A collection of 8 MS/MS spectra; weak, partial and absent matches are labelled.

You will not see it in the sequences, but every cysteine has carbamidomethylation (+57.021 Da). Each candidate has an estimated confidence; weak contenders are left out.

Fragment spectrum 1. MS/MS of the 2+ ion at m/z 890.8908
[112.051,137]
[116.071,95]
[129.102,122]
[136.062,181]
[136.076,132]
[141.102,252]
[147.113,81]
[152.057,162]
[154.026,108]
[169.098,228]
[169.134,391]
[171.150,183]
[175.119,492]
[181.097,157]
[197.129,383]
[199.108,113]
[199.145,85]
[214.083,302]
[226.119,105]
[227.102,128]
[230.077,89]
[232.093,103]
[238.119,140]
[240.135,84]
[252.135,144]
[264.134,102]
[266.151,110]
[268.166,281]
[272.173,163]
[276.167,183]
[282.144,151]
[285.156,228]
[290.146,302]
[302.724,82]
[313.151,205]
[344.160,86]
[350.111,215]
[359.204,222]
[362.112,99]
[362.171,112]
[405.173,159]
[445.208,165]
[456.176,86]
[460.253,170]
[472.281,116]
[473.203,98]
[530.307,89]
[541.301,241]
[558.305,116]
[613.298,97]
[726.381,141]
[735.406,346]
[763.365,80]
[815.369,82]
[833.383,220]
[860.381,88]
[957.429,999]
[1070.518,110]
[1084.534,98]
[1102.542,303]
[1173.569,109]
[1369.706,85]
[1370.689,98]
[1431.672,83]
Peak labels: 175.12 [y1 +R], 290.15 [y2 +D], 405.17 [y3 +D], 860.38 [y8], 957.43 [y9 +P], 1070.52 [y10 +I], 1431.67 [y13 +PTY], 169.10 [b2 +AP], 350.11 [b3 +T(ph)], 252.14 [b3-H3PO4], 613.30 [b6-H3PO4], 726.38 [b7-H3PO4], 141.10 [a2], 268.17 [int(IPG)], 344.16 [int(PTY-H2O)], 362.17 [int(PTY)], 136.08 [imm Y]
Likeliest peptide: APT(ph)PTYIPGPSVDDDR [98%]
Mass error: -2.6 ppm
Explained intensity: 35%
Backbone bonds with an ion: 8 of 15
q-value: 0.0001
From protein: Rrn9 domain-containing protein (NCU00926, Q7SFC1)
Observed mass: 1779.767 Da

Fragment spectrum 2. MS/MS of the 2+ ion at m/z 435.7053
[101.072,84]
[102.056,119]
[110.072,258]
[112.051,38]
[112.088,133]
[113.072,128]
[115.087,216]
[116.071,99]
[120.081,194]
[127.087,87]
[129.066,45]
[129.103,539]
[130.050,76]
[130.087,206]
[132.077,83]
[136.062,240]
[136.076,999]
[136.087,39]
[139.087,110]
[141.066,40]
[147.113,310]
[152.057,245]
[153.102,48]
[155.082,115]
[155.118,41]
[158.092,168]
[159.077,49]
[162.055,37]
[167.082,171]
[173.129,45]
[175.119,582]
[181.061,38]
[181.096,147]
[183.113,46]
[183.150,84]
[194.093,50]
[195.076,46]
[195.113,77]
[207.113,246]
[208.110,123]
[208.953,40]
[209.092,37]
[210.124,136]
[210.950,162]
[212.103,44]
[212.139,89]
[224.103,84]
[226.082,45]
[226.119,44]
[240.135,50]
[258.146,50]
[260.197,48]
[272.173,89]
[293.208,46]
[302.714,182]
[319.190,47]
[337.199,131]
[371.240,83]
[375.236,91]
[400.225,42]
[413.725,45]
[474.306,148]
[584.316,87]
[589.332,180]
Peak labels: 147.11 [y1 +K], 129.10 [y1-H2O], 130.09 [y1-NH3], 258.15 [y2-H2O], 207.11 [a2], 101.07 [imm Q], 102.06 [imm E], 136.08 [imm Y]
Likeliest peptide: AYQTMEK [60%]
Observed mass: 869.396 Da

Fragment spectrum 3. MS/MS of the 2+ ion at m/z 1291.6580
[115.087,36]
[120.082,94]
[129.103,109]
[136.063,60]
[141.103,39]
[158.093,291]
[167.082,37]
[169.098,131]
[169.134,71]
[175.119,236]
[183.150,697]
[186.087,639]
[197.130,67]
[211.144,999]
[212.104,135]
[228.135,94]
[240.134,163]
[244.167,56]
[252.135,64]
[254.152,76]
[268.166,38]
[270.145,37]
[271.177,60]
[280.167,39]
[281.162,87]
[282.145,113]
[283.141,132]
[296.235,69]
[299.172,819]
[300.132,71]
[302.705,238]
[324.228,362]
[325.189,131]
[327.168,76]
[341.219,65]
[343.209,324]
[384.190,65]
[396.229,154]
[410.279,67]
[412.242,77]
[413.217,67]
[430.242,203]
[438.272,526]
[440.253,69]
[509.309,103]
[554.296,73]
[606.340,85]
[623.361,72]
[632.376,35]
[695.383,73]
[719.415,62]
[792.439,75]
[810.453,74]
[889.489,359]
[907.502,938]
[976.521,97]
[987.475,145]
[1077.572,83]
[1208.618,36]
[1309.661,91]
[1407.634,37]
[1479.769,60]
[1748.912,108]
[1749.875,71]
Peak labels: 175.12 [y1 +R], 343.21 [y3 +PA], 430.24 [y4 +S], 810.45 [y8], 907.50 [y9 +P], 1407.63 [y13], 186.09 [b2 +NA], 299.17 [b3 +I], 396.23 [b4 +P], 509.31 [b5 +I], 413.22 [y4-NH3], 695.38 [y7-H2O], 792.44 [y8-H2O], 889.49 [y9-H2O], 976.52 [y10-H3PO4], 1077.57 [y11-H3PO4], 1208.62 [y12-H3PO4], 1309.66 [y13-H3PO4], 1479.77 [y15-H3PO4], 1748.91 [y18-H3PO4], 281.16 [b3-H2O], 282.15 [b3-NH3], 719.42 [b7-NH3], 158.09 [a2], 271.18 [a3], 141.10 [int(PA-CO)], 169.10 [int(PA)], 183.15 [int(IP-CO)], 211.14 [int(IP)], 212.10 [int(NP)], 228.14 [int(IN)], 252.14 [int(PAT-H2O)], 270.15 [int(PAT)], 283.14 [int(NPA)], 324.23 [int(IPI)], 325.19 [int(INP)], 327.17 [int(PATG)], 341.22 [int(IIN)], 384.19 [int(NPAT)], 438.27 [int(PIIN)], 440.25 [int(PATGI)]
Likeliest peptide: NAIPIINPATGITMTS(ph)PPPSVSPAR [65%]; else NAIPIINPATGITMTSPPPS(ph)VSPAR [30%]
From protein: Uncharacterized protein (NCU01559, Q1K4Y0)
Observed mass: 2581.301 Da

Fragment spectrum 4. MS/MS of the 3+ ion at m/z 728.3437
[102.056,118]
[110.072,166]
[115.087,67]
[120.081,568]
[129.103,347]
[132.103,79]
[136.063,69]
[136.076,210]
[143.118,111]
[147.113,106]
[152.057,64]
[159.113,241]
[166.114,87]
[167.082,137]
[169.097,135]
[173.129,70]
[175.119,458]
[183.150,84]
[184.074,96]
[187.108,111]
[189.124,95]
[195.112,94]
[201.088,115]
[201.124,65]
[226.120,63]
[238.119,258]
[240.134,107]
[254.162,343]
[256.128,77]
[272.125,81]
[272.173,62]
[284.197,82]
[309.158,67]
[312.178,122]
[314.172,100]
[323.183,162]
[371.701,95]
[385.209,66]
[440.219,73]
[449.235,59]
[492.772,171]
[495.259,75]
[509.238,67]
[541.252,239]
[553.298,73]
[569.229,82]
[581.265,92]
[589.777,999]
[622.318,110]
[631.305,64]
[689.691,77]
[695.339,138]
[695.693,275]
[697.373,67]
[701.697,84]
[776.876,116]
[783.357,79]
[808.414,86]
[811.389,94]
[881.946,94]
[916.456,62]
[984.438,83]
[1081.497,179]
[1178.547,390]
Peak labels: 175.12 [y1 +R], 312.18 [y2 +H], 449.24 [y3 +H], 783.36 [y6 +GNY], 984.44 [y8 +SN], 1081.50 [y9 +P], 541.25 [y9^2], 1178.55 [y10 +P], 589.78 [y10^2], 187.11 [b2 +SV], 581.27 [y10-NH3^2], 169.10 [b2-H2O], 256.13 [b3-H3PO4], 495.26 [b6-H3PO4], 695.34 [b8-H3PO4], 808.41 [b9-H3PO4], 159.11 [a2], 195.11 [int(PP)], 201.09 [int(AE)], 240.13 [int(PAA)], 272.13 [int(AAE)], 314.17 [int(AEL)], 385.21 [int(AAEL)], 553.30 [int(PAAAEL)], 102.06 [imm E], 110.07 [imm H], 136.08 [imm Y]
Likeliest peptide: SVS(ph)PAAAELVPPSNGNYHHR [80%]; else S(ph)VSPAAAELVPPSNGNYHHR [10%]
From protein: Integral membrane protein (NCU03710, Q7RVW6)
Observed mass: 2182.009 Da

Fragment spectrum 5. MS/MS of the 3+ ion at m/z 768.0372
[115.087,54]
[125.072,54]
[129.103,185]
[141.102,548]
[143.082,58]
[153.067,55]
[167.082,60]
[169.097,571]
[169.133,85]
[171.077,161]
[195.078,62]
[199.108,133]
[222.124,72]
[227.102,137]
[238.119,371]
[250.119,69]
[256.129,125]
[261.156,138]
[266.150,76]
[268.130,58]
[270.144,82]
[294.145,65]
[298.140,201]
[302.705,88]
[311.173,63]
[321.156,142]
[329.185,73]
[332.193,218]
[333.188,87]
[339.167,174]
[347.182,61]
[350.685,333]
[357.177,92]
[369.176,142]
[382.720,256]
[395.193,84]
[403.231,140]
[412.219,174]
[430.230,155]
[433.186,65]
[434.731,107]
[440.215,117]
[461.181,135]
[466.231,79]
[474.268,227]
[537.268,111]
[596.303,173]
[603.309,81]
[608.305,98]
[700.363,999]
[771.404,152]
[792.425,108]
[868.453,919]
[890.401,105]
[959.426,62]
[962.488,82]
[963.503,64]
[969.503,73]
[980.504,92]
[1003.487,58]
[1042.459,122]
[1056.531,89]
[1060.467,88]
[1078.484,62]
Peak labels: 261.16 [y3 +GGK], 332.19 [y4 +A], 403.23 [y5 +A], 474.27 [y6 +A], 603.31 [y7 +E], 700.36 [y8 +P], 350.69 [y8^2], 771.40 [y9 +A], 868.45 [y10 +P], 434.73 [y10^2], 969.50 [y11 +T], 1056.53 [y12 +S], 329.19 [b3 +KAE], 430.23 [b4 +T], 890.40 [b8], 1078.48 [b10 +ST], 129.10 [y1-H2O], 311.17 [b3-H2O], 412.22 [b4-H2O], 596.30 [b6-H3PO4], 347.18 [b7-H3PO4^2], 792.43 [b8-H3PO4], 959.43 [b9-H2O], 980.50 [b10-H3PO4], 1060.47 [b10-H2O], 115.09 [int(AA-CO)], 141.10 [int(PA-CO)], 143.08 [int(AA)], 169.10 [int(PA)], 199.11 [int(TP)], 227.10 [int(PE)], 238.12 [int(PAS-H2O)], 256.13 [int(PAS)], 266.15 [int(PAP)], 270.14 [int(TPA)], 298.14 [int(APE)], 357.18 [int(STPA)], 369.18 [int(APEA)], 395.19 [int(PAPE)], 440.22 [int(PEAAA)], 461.18 [int(PS(ph)PV)], 466.23 [int(PAPEA)], 537.27 [int(PAPEAA)]
Likeliest peptide: KAETPS(ph)PVSTPASTPAPEAAAGGK [95%]
Mass error: +0.3 ppm
Explained intensity: 80%
Backbone bonds with an ion: 14 of 23
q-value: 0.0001
From protein: Eukaryotic translation initiation factor 5B (NCU05270, Q7S829)
Observed mass: 2301.090 Da

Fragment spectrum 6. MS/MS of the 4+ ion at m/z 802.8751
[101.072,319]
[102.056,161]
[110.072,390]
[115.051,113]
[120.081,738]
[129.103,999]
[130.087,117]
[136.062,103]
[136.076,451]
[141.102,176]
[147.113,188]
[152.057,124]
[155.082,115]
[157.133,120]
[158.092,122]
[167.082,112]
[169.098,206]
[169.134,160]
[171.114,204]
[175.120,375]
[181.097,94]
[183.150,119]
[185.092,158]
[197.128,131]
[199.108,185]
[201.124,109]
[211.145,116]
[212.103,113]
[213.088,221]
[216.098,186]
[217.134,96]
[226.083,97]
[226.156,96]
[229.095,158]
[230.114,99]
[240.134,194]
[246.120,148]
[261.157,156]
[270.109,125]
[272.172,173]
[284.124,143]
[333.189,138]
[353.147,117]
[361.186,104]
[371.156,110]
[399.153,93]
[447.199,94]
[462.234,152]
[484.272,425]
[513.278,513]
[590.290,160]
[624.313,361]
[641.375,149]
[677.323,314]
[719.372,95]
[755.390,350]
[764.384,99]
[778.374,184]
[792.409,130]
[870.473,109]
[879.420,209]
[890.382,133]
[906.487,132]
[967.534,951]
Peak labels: 175.12 [y1 +R], 272.17 [y2 +P], 513.28 [y5 +PSG], 641.38 [y6 +K], 870.47 [y8 +TQ], 967.53 [y9 +P], 484.27 [y9^2], 115.05 [b2 +GG], 229.10 [b3 +N], 158.09 [y1-NH3], 778.37 [parent-H3PO4^4], 270.11 [int(GDP)], 284.12 [int(PDA)], 371.16 [int(TGDP)], 399.15 [int(DPDA)], 101.07 [imm Q], 102.06 [imm E], 136.08 [imm Y]
Likeliest peptide: GGNQES(ph)TYSNRPKTGDPDASVPTQKPSGPR [25%]; else GGNQESTYS(ph)NRPKTGDPDASVPTQKPSGPR [15%]; else GGNQESTYSNRPKTGDPDAS(ph)VPTQKPSGPR [15%]; else GGNQEST(ph)YSNRPKTGDPDASVPTQKPSGPR [15%]
Observed mass: 3207.471 Da

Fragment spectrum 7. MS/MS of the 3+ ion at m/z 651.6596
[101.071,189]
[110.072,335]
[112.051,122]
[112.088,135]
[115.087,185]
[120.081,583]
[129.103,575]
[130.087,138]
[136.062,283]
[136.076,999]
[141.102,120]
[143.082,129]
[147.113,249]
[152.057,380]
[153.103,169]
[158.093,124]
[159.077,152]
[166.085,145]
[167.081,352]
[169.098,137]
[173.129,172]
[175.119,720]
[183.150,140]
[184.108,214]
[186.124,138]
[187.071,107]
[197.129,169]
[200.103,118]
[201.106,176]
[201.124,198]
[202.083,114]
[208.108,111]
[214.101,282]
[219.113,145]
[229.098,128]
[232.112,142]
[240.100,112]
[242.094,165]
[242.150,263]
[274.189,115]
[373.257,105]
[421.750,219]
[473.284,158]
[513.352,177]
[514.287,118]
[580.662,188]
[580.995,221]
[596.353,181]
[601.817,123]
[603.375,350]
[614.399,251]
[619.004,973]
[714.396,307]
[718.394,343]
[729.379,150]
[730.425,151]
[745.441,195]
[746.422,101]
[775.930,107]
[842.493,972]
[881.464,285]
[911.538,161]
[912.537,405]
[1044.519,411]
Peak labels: 147.11 [y1 +K], 513.35 [y4 +PIR], 614.40 [y5 +T], 745.44 [y6 +M], 842.49 [y7 +P], 421.75 [y7^2], 202.08 [b2 +SN], 129.10 [y1-H2O], 130.09 [y1-NH3], 200.10 [b4-H3PO4^2], 619.00 [parent-H3PO4^3], 112.09 [imm R-NH3]
Likeliest peptide: SNS(ph)KSNSINVPMTPIRK [40%]; else SNSKSNS(ph)INVPMTPIRK [25%]; else SNSKS(ph)NSINVPMTPIRK [15%]
From protein: Calcium-transporting ATPase (nca-2, Q1K6I5)
Observed mass: 1951.957 Da

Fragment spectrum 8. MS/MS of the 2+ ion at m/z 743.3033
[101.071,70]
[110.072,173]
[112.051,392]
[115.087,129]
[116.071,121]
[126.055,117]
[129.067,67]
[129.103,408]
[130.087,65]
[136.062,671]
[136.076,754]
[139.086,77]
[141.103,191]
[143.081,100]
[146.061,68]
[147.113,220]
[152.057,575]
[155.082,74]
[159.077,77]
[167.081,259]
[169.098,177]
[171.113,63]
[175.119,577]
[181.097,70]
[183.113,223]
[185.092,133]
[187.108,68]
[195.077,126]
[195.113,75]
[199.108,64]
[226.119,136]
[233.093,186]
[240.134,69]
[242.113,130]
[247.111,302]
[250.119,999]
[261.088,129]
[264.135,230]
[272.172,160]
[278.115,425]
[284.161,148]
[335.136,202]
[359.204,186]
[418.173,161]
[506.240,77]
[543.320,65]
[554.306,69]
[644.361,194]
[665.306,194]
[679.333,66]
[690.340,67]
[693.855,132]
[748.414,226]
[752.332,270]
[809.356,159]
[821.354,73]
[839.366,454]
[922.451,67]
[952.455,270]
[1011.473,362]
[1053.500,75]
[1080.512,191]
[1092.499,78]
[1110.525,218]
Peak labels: 175.12 [y1 +R], 278.12 [b2 +NY], 335.14 [b3 +G], 665.31 [y7-H3PO4], 752.33 [y8-H3PO4], 839.37 [y9-H3PO4], 952.46 [y10-H3PO4], 1053.50 [y11-H3PO4], 1110.53 [y12-H3PO4], 261.09 [b2-NH3], 418.17 [b4-H2O], 250.12 [a2], 136.08 [imm Y]
Likeliest peptide: NYGTLSSGGGYSS(ph)R [60%]; else NYGTLSSGGGYS(ph)SR [25%]; else NYGTLSS(ph)GGGYSSR [10%]
From protein: MFS general substrate transporter (NCU09207, Q1K6D5)
Observed mass: 1484.592 Da

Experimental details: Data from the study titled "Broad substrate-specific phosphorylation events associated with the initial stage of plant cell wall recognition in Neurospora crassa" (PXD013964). This one is from Neurospora crassa. The proteins were cleaved with trypsin. Spectra from Q Exactive.